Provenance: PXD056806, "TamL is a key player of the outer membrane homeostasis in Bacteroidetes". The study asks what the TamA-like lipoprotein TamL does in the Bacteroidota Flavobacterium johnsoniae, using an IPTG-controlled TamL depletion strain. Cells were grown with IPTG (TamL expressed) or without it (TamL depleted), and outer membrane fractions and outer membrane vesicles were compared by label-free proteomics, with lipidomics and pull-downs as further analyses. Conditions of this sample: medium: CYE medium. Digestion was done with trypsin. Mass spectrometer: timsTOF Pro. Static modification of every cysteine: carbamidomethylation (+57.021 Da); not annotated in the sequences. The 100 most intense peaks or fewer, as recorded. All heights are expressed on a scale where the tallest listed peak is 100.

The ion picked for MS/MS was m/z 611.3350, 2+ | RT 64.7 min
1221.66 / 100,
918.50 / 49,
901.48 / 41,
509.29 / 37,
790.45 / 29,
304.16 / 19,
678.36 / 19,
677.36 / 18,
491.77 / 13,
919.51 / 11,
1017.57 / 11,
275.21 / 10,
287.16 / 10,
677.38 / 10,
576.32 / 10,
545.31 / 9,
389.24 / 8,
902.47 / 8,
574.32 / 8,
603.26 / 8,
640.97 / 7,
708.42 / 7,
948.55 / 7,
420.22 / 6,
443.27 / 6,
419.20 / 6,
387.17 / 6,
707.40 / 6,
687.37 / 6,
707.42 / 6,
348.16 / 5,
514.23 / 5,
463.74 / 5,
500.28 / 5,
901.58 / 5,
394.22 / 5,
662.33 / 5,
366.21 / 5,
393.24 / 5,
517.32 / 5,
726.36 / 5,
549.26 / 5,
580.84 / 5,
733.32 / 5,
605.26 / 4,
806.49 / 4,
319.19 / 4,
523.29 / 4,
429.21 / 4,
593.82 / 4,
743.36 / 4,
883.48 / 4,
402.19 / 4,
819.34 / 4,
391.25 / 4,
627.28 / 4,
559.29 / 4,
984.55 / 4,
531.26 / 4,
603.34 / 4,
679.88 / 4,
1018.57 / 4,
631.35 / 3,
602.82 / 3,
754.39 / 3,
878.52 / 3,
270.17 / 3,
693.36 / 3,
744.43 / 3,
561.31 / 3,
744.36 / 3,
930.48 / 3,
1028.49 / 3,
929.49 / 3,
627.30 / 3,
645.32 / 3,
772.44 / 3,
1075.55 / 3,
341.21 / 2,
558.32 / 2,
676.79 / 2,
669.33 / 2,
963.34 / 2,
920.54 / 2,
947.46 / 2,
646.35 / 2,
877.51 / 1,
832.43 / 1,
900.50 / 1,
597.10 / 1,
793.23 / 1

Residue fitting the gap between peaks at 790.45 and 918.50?
For a gap of 128.05, the match is glutamine (Q), with residue mass 128.06.

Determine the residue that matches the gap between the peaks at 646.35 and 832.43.
The residue mass of tryptophan (W) is 186.08, which matches the gap of 186.08.

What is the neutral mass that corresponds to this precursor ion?
With 1.00728 as the proton mass, (m/z − 1.00728) × 2 = 1220.655 Da.

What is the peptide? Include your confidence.
GFVQLTWDKK - near certain, 99%

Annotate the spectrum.
parent	1221.66
y7	918.50
y7-NH3	901.48
y8++	509.29
y6	790.45
b3	304.16
y5	677.36
y8	1017.57
y2	275.21
y4	576.32
b5	545.31
y8-H2O++	500.28
y4-NH3	559.29
TWDK internal	531.26
y8 isotope	1018.57
parent-NH3++	602.82
y6-H2O	772.44
b9	1075.55
b8	947.46
b6	646.35
b7	832.43
y7-H2O	900.50

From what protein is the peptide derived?
Outer membrane receptor for ferrienterochelin and colicins (SAMN05444388_108106, A0A1M5RDD6), residues 387 to 396.

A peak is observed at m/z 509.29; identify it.
The peak at m/z 509.29 is y8++: the last 8 residues (VQLTWDKK), charge 2+.